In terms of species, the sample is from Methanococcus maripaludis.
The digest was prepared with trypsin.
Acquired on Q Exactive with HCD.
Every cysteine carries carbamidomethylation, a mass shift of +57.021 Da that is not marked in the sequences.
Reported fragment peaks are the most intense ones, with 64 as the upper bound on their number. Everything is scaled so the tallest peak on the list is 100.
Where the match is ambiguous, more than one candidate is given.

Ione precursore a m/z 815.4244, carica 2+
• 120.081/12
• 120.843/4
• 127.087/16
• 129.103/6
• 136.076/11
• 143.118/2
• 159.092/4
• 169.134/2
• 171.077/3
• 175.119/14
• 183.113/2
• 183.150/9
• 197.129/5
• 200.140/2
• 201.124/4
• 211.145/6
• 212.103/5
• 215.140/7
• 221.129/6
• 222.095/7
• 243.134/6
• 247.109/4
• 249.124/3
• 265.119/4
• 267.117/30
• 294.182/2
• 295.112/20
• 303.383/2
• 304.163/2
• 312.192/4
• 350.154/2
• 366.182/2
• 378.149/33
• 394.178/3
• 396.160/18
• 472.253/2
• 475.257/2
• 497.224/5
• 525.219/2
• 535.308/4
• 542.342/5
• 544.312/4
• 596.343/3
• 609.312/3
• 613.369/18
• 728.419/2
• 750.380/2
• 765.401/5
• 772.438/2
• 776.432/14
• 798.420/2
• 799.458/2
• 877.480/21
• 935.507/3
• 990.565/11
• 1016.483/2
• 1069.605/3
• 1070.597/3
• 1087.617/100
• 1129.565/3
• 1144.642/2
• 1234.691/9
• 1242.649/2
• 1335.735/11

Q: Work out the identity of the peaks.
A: immonium F (120.081); immonium Y (136.076); internal-PV-CO (169.134); y1 (175.119); internal-PL-CO (183.150); internal-PV (197.129); internal-PL (211.145); internal-LT (215.140); internal-TF-CO (221.129); internal-IE (243.134); internal-YT-H2O (247.109); internal-TF (249.124); internal-YT (265.119); a2 (267.117); internal-PLT-H2O (294.182); b2 (295.112); y2 (304.163); internal-PLT (312.192); b3-H2O (378.149); b3 (396.160); internal-PLTY (475.257); b4-H2O (525.219); y9-H2O++ (535.308); y9++ (544.312); y5-NH3 (596.343); y5 (613.369); y6 (776.432); y7 (877.480); y8 (990.565); y9-H2O (1069.605); y9-NH3 (1070.597); y9 (1087.617); y10 (1234.691); y11 (1335.735)

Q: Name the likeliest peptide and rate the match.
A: MYTFPLTYPVIER
Confidence: confident, 99%

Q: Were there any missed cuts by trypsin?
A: There are none.

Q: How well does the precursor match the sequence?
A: The theoretical m/z is 815.4209, which gives an error of +4.3 ppm.